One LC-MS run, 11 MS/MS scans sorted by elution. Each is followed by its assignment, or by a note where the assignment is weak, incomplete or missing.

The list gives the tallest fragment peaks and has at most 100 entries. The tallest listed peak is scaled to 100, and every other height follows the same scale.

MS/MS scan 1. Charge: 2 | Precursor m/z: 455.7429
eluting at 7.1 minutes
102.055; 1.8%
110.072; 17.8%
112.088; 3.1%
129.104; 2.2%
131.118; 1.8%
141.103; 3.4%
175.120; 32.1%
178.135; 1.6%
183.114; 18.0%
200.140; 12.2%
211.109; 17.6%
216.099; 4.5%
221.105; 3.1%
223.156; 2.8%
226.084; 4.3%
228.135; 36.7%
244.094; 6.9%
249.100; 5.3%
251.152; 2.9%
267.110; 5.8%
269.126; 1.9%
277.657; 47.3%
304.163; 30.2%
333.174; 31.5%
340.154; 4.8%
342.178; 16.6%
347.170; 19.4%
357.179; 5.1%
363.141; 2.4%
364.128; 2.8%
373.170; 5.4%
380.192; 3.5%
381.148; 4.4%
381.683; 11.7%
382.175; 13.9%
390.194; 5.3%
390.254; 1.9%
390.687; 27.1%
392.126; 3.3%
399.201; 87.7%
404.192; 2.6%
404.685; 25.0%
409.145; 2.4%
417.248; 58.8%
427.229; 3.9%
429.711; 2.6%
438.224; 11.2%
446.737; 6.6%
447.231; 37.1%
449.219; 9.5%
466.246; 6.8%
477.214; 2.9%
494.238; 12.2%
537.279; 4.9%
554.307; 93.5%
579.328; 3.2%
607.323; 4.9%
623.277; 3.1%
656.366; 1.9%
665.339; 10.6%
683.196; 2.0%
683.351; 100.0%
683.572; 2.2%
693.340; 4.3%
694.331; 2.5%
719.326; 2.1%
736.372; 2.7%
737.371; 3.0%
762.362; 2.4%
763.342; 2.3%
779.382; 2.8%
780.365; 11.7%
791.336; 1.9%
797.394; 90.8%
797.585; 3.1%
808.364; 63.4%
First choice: LNEHIER (confidence 99%)
Mods: none
Assigned peaks:
  102.06 immonium E
  110.07 immonium H
  112.09 immonium R-NH3
  175.12 y1
  200.14 a2
  211.11 b2-NH3
  216.10 internal NE-CO
  223.16 internal HI-CO
  226.08 internal NE-H2O
  228.14 b2
  244.09 internal NE
  249.10 internal EH-H2O
  251.15 internal HI
  267.11 internal EH
  277.66 y4++
  304.16 y2
  333.17 y5-H2O++
  340.15 b3-NH3
  342.18 y5++
  357.18 b3
  380.19 internal EHI
  390.19 y6-H2O++
  390.69 y6-NH3++
  399.20 y6++
  417.25 y3
  446.74 prec-H2O++
  447.23 prec-NH3++
  466.25 a4
  477.21 b4-NH3
  494.24 b4
  537.28 y4-NH3
  554.31 y4
  579.33 a5
  607.32 b5
  665.34 y5-H2O
  683.35 y5
  736.37 b6
  779.38 y6-H2O
  780.37 y6-NH3
  797.39 y6

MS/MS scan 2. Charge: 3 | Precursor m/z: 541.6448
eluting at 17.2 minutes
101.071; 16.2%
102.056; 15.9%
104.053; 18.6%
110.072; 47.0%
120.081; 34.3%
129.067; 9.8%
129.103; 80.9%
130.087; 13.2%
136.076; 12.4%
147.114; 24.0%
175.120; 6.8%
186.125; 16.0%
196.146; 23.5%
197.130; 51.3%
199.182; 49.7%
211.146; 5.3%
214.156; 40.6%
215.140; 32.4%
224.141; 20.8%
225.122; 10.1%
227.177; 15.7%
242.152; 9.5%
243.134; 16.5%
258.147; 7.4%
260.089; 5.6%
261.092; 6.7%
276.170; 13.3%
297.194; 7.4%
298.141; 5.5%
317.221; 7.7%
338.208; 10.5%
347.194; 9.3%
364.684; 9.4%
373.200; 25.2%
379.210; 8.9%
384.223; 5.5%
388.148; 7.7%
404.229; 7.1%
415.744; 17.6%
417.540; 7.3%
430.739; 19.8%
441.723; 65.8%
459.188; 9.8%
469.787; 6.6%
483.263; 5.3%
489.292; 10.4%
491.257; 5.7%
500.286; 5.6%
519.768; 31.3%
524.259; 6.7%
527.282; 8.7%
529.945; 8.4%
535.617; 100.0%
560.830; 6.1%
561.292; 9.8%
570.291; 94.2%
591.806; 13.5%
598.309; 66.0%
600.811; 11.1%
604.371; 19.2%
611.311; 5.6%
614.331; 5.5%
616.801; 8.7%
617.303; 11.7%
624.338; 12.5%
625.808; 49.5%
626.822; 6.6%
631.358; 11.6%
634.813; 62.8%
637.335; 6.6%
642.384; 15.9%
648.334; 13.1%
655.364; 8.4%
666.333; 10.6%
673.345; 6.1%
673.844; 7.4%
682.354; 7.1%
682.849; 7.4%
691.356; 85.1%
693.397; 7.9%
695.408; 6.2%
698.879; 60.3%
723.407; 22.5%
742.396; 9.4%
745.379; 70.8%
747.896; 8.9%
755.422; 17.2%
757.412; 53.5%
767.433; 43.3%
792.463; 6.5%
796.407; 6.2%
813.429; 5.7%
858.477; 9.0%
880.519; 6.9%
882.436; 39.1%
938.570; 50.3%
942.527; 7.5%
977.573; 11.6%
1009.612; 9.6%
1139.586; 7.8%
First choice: ILSGDQAPAKPLDAVK (confidence 90%)
Mods: none
Assigned peaks:
  101.07 immonium Q
  129.10 y1-H2O
  130.09 y1-NH3
  147.11 y1
  199.18 a2
  227.18 b2
  317.22 y3
  469.79 y9++
  560.83 y11-NH3++
  642.38 y6
  655.36 y13++
  698.88 y14++
  755.42 y15++
  938.57 y9
  1009.61 y10
Likely also present: QLLETGVHFGHQTR, 3+, precursor 541.62. Ions: y1 175.12, b2 242.15, y2 276.17, y3 404.23, y5 598.31, y6 745.38, y7 882.44

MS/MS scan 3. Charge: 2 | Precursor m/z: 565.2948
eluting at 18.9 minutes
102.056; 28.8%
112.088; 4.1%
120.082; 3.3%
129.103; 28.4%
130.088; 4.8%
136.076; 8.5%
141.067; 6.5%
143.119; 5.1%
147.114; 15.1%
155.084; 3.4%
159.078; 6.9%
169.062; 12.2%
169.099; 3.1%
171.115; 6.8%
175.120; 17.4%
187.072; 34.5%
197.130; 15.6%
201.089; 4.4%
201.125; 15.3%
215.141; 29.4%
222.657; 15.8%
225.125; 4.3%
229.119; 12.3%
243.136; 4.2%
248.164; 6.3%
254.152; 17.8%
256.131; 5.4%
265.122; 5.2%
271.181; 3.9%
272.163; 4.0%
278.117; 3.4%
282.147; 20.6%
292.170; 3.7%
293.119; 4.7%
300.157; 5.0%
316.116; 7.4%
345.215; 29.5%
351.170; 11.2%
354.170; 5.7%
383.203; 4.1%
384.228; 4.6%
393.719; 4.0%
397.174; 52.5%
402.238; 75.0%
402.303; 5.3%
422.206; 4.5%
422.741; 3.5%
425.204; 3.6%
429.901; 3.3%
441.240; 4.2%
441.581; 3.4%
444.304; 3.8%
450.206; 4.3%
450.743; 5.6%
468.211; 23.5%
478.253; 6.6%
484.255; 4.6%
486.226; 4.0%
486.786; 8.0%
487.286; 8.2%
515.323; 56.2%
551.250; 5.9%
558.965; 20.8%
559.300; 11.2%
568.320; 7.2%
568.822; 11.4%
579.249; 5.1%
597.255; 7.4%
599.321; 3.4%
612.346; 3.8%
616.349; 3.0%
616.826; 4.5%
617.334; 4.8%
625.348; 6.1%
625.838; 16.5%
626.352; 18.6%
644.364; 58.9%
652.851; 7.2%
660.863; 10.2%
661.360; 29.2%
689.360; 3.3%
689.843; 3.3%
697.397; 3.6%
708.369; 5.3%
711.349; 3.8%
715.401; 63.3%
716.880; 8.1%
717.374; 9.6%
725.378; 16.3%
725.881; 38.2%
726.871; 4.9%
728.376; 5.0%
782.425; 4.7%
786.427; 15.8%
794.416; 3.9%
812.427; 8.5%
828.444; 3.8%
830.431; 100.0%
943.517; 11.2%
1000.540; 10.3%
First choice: EGLDAELGPTK (confidence 99%)
Mods: none
Assigned peaks:
  102.06 a1
  129.10 y1-H2O
  130.09 y1-NH3
  143.12 internal GL-CO
  147.11 y1
  155.08 internal GP
  159.08 a2
  169.06 b2-H2O
  171.12 internal GL
  187.07 b2
  201.09 internal AE
  201.13 internal LD-CO
  215.14 internal EL-CO
  225.13 internal EL-H2O
  229.12 internal LD
  243.14 internal EL
  248.16 y2
  256.13 internal GPT
  272.16 a3
  282.15 b3-H2O
  300.16 b3
  316.12 internal DAE
  345.22 y3
  384.23 y4-H2O
  397.17 b4-H2O
  402.24 y4
  468.21 b5-H2O
  486.23 b5
  515.32 y5
  597.26 b6-H2O
  626.35 y6-H2O
  644.36 y6
  697.40 y7-H2O
  715.40 y7
  812.43 y8-H2O
  830.43 y8
  943.52 y9
  1000.54 y10

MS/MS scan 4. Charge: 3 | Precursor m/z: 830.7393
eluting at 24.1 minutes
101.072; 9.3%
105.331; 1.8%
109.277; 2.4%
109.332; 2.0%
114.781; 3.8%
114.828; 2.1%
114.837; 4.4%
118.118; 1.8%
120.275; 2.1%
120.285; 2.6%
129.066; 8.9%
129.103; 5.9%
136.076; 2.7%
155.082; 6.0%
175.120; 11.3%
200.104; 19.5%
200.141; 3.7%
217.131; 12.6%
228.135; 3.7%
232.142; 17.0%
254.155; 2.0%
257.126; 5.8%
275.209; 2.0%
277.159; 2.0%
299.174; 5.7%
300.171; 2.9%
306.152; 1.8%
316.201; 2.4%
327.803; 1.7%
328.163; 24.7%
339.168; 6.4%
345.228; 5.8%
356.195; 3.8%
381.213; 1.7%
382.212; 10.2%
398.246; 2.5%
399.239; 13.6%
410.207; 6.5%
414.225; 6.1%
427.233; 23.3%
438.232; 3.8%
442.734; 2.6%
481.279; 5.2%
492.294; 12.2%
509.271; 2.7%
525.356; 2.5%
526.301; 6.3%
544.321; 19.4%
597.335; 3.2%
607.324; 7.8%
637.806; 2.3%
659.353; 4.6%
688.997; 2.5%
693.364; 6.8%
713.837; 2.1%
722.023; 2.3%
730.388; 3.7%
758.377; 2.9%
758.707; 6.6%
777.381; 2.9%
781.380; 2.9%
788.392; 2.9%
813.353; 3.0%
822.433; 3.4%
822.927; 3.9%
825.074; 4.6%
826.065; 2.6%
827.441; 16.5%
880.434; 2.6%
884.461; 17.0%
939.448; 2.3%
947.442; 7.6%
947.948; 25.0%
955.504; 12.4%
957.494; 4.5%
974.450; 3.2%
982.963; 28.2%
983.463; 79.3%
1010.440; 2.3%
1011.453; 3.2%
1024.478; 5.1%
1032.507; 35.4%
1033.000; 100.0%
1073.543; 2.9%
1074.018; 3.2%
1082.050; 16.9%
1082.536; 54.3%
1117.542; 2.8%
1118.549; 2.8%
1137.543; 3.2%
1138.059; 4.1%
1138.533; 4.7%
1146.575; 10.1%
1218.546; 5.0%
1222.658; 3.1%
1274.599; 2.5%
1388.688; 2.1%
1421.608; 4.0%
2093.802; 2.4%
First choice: QQAFYGEENTLEVPGNDGRPIR (confidence 60%)
Assigned peaks:
  101.07 a1
  136.08 immonium Y
  175.12 y1
  257.13 b2
  300.17 a3
  328.16 b3
  414.23 y7++
  442.73 y8++
  825.07 prec-NH3+++
  827.44 y7
  884.46 y8
  1117.54 y20++

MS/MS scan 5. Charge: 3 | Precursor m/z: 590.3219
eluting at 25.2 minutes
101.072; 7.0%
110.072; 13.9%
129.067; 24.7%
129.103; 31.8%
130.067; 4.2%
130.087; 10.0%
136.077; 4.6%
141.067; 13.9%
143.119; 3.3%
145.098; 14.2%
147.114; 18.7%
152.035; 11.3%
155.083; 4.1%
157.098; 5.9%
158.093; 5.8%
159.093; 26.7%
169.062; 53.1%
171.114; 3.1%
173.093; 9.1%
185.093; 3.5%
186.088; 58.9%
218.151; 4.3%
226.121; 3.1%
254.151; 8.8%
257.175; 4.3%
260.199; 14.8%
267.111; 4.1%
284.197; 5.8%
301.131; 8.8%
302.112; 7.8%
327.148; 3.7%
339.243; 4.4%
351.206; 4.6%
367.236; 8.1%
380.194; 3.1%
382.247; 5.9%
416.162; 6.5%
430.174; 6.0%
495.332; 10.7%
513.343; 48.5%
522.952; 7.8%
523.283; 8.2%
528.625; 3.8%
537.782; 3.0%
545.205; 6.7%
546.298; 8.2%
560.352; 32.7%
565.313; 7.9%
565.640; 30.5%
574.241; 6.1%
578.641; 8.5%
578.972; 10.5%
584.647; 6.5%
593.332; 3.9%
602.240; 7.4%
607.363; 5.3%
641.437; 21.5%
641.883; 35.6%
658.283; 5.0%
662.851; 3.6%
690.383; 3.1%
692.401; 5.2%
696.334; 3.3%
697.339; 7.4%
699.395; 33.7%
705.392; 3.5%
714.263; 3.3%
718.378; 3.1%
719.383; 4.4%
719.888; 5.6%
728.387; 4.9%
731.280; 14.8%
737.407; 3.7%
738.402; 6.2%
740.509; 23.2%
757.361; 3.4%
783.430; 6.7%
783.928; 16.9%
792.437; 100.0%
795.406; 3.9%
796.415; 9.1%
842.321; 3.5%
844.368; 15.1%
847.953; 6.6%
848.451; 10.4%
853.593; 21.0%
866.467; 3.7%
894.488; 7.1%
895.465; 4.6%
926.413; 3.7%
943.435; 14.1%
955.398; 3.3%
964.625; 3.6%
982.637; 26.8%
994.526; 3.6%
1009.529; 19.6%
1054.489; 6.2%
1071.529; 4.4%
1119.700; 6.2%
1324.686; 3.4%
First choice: GQWDYHEIVKPGVLK (confidence 99%)
Mods: none
Assigned peaks:
  101.07 immonium Q
  110.07 immonium H
  129.10 y1-H2O
  130.09 y1-NH3
  136.08 immonium Y
  147.11 y1
  155.08 internal PG
  157.10 internal GV
  158.09 a2
  159.09 immonium W
  169.06 b2-NH3
  186.09 b2
  254.15 internal PGV
  257.18 y5++
  260.20 y2
  267.11 internal HE
  301.13 internal YH
  367.24 internal PGVL
  380.19 internal HEI
  382.25 internal VKPG
  416.16 internal DYH
  430.17 internal QWD
  513.34 y5
  528.63 y13+++
  545.21 internal DYHE
  560.35 y10++
  584.65 prec-NH3+++
  602.24 internal WDYH
  641.44 y6
  641.88 y11++
  697.34 b12-NH3++
  699.40 y12++
  740.51 y7
  783.43 y13-H2O++
  783.93 y13-NH3++
  792.44 y13++
  847.95 y14-NH3++
  848.45 y14-NH3++ isotope
  853.59 y8
  964.63 y9-H2O
  982.64 y9
  1119.70 y10
Likely also present: TADTTVELFGK, 2+, precursor 591.31. Ions: b2 173.09, y3 351.21, y5 593.33, y6 692.40, y9 1009.53

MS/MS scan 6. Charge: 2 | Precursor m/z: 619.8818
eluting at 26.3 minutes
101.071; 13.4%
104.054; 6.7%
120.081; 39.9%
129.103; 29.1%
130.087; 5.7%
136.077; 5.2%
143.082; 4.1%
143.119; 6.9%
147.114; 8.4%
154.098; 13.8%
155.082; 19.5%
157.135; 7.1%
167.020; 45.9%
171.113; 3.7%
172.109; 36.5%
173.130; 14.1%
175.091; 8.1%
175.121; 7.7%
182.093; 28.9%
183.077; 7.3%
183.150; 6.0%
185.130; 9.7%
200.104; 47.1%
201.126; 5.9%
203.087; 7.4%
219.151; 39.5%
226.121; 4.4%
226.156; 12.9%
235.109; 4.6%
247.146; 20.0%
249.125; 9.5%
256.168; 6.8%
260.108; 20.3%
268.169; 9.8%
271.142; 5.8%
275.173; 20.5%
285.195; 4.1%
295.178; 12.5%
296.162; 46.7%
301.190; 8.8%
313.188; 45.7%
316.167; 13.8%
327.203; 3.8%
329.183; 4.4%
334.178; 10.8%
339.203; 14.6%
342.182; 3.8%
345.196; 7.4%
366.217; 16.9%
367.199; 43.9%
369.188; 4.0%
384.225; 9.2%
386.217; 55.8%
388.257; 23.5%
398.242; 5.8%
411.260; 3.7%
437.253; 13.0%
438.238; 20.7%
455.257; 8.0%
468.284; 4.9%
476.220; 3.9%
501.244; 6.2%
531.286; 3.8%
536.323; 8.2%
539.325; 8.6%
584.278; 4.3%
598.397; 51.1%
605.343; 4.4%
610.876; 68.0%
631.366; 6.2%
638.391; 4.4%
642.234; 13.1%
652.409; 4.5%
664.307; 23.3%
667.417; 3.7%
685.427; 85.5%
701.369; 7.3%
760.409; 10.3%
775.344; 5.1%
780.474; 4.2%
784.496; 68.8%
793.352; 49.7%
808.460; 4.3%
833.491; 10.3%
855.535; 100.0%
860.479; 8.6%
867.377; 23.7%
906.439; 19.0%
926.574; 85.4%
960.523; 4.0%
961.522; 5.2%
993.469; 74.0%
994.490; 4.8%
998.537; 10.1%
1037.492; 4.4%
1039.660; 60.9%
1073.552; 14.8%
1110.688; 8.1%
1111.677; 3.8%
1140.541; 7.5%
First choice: QALAAVSPILGAK (confidence 99%)
Mods: none
Assigned peaks:
  101.07 a1
  129.10 y1-H2O
  130.09 y1-NH3
  143.08 internal AA
  143.12 internal AV-CO
  147.11 y1
  157.14 internal AL-CO
  171.11 internal AV
  172.11 a2
  182.09 b2-H2O
  183.08 b2-NH3
  185.13 internal AL
  200.10 b2
  201.13 y2-NH3
  256.17 internal ALA
  275.17 y3
  285.20 a3
  295.18 b3-H2O
  296.16 b3-NH3
  313.19 b3
  327.20 internal ALAA
  329.18 internal AAVS
  366.22 b4-H2O
  367.20 b4-NH3
  384.23 b4
  388.26 y4
  411.26 internal SPIL
  437.25 b5-H2O
  438.24 b5-NH3
  455.26 b5
  536.32 b6-H2O
  598.40 y6
  610.88 prec-H2O++
  667.42 y7-H2O
  685.43 y7
  784.50 y8
  833.49 b9-H2O
  855.54 y9
  926.57 y10
  1039.66 y11
  1110.69 y12
Likely also present: VFSIEYDPNR, 2+, precursor 620.31. Ions: y1 175.12, b2 247.15, b3 334.18, y3 386.22, y4 501.24, y5 664.31, y6 793.35, y7 906.44, y8 993.47, y9 1140.54

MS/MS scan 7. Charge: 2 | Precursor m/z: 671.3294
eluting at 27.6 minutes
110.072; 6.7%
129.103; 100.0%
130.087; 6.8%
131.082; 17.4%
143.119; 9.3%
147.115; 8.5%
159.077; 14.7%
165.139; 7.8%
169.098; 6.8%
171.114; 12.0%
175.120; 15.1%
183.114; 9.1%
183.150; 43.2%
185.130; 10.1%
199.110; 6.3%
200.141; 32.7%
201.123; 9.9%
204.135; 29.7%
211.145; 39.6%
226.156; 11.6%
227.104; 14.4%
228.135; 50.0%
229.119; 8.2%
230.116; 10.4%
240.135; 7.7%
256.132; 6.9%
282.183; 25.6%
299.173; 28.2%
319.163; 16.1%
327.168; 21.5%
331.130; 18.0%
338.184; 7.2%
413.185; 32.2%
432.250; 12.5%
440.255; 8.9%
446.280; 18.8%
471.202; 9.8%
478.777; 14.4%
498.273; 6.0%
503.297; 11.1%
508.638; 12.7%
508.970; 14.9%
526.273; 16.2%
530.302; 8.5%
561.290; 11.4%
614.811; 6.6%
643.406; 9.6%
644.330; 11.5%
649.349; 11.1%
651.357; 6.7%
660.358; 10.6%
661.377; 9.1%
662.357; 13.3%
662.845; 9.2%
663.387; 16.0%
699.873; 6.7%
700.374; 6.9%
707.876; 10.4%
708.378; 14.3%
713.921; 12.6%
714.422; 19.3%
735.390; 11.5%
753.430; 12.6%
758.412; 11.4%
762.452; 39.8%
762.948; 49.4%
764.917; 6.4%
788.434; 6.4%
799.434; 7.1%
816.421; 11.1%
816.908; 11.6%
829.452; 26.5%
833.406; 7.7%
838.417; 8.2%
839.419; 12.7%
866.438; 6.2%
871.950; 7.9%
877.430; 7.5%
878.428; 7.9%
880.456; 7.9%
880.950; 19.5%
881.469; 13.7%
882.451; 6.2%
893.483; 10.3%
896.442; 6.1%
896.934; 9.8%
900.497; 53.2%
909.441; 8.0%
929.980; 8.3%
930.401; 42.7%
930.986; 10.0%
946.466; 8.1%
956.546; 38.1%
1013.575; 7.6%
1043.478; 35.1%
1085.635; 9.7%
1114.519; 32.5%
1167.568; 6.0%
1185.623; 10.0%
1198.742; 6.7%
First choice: NLALGDDASFYR (confidence 90%)
Mods: none
Assigned peaks:
  175.12 y1
  200.14 a2
  228.14 b2
  299.17 b3
  338.18 y2
  930.40 y8
  1043.48 y9
  1114.52 y10

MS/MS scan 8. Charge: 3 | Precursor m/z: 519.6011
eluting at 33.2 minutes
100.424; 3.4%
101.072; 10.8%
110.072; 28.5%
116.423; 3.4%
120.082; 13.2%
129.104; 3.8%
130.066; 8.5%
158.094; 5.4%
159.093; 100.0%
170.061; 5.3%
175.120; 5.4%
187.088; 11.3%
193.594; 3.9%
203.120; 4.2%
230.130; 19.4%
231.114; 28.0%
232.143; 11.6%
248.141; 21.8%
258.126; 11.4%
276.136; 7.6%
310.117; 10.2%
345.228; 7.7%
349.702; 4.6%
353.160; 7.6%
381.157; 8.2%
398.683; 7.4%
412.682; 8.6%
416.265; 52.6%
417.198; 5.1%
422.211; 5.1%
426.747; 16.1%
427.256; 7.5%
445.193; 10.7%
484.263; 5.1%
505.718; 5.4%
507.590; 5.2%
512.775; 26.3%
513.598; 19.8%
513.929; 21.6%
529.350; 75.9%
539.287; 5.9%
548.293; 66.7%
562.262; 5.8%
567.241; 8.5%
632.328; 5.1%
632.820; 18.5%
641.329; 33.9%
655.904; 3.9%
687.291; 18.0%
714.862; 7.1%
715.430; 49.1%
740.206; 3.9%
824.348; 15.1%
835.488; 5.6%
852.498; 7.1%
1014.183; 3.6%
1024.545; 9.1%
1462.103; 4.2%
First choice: QFWAGDHWLAIGR (confidence 99%)
Mods: none
Assigned peaks:
  101.07 a1
  110.07 immonium H
  120.08 immonium F
  158.09 y1-NH3
  159.09 immonium W
  175.12 y1
  232.14 y2
  248.14 a2
  258.13 b2-H2O
  276.14 b2
  310.12 internal GDH
  345.23 y3
  349.70 y6-NH3++
  381.16 internal AGDH
  412.68 b7-H2O++
  416.27 y4
  426.75 y7++
  445.19 b3-NH3
  484.26 y8++
  505.72 b8-H2O++
  512.78 y9++
  513.60 prec-H2O+++
  513.93 prec-NH3+++
  529.35 y5
  539.29 y10-H2O++
  548.29 y10++
  562.26 b9-H2O++
  632.33 y11-H2O++
  632.82 y11-NH3++
  641.33 y11++
  687.29 b6-H2O
  714.86 y12++
  715.43 y6
  824.35 b7-H2O
  852.50 y7
  1024.55 y9

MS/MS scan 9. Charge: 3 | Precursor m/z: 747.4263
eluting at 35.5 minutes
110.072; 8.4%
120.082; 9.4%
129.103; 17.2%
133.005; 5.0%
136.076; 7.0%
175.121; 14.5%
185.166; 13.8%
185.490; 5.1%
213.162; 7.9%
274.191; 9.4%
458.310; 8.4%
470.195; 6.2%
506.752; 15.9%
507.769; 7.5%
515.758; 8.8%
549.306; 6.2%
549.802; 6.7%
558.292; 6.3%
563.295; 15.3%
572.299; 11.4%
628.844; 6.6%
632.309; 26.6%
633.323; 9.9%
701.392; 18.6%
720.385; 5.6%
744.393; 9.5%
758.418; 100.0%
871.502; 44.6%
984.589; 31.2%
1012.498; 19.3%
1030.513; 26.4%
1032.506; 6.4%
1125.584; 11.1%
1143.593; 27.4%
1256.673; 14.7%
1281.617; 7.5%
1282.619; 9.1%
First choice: ELLKSEGGDTLLLLGNEAIVR (confidence 90%)
Mods: none
Assigned peaks:
  175.12 y1
  185.17 internal IV-CO
  213.16 internal IV
  274.19 y2
  458.31 y4
  506.75 b10-H2O++
  515.76 b10++
  563.30 b11-H2O++
  572.30 b11++
  628.84 b12++
  701.39 y6
  758.42 y7
  871.50 y8
  984.59 y9
  1012.50 b10-H2O
  1030.51 b10
  1125.58 b11-H2O
  1143.59 b11
  1256.67 b12

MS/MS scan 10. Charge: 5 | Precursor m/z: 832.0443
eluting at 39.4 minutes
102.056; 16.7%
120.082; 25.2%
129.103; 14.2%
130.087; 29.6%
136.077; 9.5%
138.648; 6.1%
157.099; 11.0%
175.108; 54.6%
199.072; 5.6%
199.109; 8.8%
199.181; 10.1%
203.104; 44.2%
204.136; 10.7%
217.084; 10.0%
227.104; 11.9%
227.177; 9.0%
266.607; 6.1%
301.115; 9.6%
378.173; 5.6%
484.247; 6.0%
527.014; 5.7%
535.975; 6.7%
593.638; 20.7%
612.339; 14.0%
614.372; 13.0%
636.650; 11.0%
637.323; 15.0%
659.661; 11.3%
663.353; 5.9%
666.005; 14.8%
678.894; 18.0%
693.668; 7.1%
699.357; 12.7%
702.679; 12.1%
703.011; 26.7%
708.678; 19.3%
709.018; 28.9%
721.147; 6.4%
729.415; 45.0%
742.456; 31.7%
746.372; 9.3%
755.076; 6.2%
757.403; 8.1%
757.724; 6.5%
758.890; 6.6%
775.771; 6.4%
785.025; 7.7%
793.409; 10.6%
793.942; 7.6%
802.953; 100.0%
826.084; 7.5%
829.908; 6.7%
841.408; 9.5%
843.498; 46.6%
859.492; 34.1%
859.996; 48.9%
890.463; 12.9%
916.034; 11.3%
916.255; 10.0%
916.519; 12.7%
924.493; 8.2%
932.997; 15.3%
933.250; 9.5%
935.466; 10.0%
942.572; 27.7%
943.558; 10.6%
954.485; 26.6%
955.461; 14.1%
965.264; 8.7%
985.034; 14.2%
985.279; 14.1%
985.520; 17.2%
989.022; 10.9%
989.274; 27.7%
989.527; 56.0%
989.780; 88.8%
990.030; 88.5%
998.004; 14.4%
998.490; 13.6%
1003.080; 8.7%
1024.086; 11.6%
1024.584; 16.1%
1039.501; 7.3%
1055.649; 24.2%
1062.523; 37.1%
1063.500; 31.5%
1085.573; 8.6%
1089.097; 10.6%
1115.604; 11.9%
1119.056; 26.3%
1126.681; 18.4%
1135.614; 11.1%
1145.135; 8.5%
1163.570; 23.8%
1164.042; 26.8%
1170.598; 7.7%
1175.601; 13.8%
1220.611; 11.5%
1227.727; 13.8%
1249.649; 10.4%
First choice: TTPEGSIKPFEGKPEPGDLESELLFTETALVTPKEALGK (confidence 90%)
Mods: none
Assigned peaks:
  102.06 immonium E
  120.08 immonium F
  129.10 y1-H2O
  130.09 y1-NH3
  175.11 a2
  203.10 b2
  204.14 y2
  612.34 internal PEGSIK
  614.37 y12++
  678.89 y13++
  729.42 y14++
  742.46 y7
  793.94 y15-H2O++
  802.95 y15++
  843.50 y8
  859.49 y16++
  860.00 y16++ isotope
  916.03 y17++
  942.57 y9
  1024.09 y19++
  1024.58 y19++ isotope
  1055.65 y10
  1126.68 y11
  1145.14 y21++
  1163.57 b22++
  1227.73 y12

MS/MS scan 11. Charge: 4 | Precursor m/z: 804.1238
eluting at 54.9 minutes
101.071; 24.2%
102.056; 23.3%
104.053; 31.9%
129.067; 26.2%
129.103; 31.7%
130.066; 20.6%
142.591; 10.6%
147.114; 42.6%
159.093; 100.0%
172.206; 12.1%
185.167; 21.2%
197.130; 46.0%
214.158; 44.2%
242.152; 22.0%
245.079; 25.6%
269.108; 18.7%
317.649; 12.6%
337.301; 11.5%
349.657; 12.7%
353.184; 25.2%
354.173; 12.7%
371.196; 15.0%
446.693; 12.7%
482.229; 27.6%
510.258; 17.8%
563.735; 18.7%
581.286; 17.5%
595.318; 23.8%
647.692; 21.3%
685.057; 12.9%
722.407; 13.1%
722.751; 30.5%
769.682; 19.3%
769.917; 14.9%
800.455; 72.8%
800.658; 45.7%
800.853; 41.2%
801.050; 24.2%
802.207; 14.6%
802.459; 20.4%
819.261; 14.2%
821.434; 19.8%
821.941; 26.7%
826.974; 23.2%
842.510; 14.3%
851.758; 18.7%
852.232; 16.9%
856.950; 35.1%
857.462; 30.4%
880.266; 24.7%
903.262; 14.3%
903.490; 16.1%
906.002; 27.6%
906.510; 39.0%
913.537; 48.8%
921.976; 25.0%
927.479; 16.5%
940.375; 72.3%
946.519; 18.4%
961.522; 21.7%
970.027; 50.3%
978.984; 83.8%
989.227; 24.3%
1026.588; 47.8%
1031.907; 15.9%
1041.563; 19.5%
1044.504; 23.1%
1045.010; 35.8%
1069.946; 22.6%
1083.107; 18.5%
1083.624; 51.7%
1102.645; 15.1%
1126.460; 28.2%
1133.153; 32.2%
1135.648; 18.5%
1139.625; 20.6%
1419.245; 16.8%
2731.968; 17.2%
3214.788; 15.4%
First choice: MHQLADEDWMDEAEDFSHLAGQLLNAVK (confidence 90%)
Mods: none
Assigned peaks:
  101.07 immonium Q
  102.06 immonium E
  104.05 immonium M
  129.10 y1-H2O
  147.11 y1
  159.09 immonium W
  242.15 internal LAG
  269.11 b2
  563.74 b9++
  581.29 b5
  821.43 y15++
  821.94 y15++ isotope
  842.51 y8
  856.95 y16++
  913.54 y9
  940.38 b8
  978.98 y18++
  1044.50 y19++
  1045.01 y19++ isotope
  1126.46 b9

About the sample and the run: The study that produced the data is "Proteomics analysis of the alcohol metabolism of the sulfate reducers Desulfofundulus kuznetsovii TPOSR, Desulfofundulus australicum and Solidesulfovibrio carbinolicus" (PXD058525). The sample: material: cells; genotype: wild type; treatment: electron donor: ethanol; dose: 20 mM; medium: sulfate basal medium with cobalt and vitamin B12; time: mid-exponential phase. Enzyme used for proteolysis: trypsin. The measurements used Orbitrap Exploris 480 as the mass spectrometer and HCD for fragmentation.